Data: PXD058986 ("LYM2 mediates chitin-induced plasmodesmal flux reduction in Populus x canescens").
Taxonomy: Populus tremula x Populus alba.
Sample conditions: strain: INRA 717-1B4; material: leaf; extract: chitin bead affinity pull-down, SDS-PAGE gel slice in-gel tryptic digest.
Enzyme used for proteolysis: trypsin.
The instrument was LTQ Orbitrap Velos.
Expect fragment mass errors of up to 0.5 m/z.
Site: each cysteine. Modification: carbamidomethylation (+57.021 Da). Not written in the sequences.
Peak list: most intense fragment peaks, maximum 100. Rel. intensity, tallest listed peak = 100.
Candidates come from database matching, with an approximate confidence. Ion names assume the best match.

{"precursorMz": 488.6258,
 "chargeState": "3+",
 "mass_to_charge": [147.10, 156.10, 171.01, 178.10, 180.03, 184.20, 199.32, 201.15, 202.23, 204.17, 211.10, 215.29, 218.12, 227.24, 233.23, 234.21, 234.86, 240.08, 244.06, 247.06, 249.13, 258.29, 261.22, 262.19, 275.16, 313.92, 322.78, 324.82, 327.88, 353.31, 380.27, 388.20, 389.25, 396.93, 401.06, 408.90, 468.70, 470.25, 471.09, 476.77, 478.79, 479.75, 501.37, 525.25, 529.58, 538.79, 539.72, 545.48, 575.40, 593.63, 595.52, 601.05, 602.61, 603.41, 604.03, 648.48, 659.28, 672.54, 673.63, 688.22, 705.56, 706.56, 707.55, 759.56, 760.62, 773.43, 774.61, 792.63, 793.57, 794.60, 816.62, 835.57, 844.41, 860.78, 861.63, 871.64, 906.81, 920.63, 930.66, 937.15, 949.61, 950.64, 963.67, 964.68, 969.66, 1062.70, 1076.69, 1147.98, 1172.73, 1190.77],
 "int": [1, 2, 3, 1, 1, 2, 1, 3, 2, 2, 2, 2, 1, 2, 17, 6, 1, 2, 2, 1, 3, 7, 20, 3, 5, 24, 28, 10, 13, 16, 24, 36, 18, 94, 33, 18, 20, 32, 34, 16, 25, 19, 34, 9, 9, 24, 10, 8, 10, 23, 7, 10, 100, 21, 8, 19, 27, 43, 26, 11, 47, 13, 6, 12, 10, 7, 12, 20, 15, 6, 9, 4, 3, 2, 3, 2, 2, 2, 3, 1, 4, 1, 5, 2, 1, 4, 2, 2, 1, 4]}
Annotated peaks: 275.16 -> y2 +QK, 388.20 -> y3 +L, 501.37 -> y4 +L, 648.48 -> y5 +F, 324.82 -> y5^2, 705.56 -> y6 +G, 353.31 -> y6^2, 792.63 -> y7 +S, 396.93 -> y7^2, 602.61 -> y11^2, 261.22 -> b2 +FL, 672.54 -> b6, 759.56 -> b7 +S, 380.27 -> b7^2, 816.62 -> b8 +G, 408.90 -> b8^2, 963.67 -> b9 +F, 1076.69 -> b10 +L, 595.52 -> b11^2 +L, 258.29 -> y2-NH3, 593.63 -> y11-H2O^2, 327.88 -> b6-H2O^2, 233.23 -> a2, 545.48 -> a5, 538.79 -> b10^2 or y10^2, 659.28 -> y12^2 or b12^2, 706.56 -> y6 M+1, 964.68 -> b9 M+1
Candidate peptides:
#1 FLKPSVSGFLLQK (confident)
PTMs: none
Theoretical neutral mass: 1462.8548 Da
Precursor mass error: +0.5 ppm
Explained intensity: 57%
Bond coverage: 7 of 12
Stretches of unproven order: F1-L2, K3-V6, Q12-K13